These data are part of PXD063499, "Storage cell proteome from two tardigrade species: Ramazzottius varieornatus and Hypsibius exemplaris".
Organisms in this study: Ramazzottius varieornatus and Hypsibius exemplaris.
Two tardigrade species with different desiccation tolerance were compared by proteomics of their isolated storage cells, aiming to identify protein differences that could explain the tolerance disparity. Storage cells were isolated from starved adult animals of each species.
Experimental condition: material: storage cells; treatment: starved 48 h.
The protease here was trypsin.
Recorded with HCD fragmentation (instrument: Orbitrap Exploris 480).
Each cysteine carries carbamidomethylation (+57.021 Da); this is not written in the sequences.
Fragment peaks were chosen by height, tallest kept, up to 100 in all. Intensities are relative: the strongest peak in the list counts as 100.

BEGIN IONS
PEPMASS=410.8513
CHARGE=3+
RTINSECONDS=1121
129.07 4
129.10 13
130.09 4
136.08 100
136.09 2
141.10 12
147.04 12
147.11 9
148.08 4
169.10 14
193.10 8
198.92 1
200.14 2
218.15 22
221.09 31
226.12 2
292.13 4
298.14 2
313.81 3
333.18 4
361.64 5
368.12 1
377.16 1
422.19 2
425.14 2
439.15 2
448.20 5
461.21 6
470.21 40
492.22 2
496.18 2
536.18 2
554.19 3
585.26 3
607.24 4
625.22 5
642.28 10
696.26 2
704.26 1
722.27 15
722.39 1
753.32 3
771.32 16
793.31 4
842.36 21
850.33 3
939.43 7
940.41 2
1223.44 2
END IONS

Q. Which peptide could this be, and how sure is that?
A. YGAPAEGHDDAK - near certain, 99%

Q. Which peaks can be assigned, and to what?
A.
147.11 → y1
218.15 → y2
333.18 → y3
448.20 → y4
585.26 → y5
642.28 → y6
771.32 → y7
842.36 → y8
939.43 → y9
470.21 → y9^2
313.81 → y9^3
221.09 → b2
292.13 → b3
129.10 → y1-H2O
130.09 → y1-NH3
200.14 → y2-H2O
753.32 → y7-H2O
377.16 → y7-H2O^2
461.21 → y9-H2O^2
193.10 → a2
129.07 → int. GA
141.10 → int. AP-CO
169.10 → int. AP
226.12 → int. GAP
298.14 → int. PAE
368.12 → int. HDD
425.14 → int. GHDD
492.22 → int. PAEGH
607.24 → int. PAEGHD
136.08 → Y immonium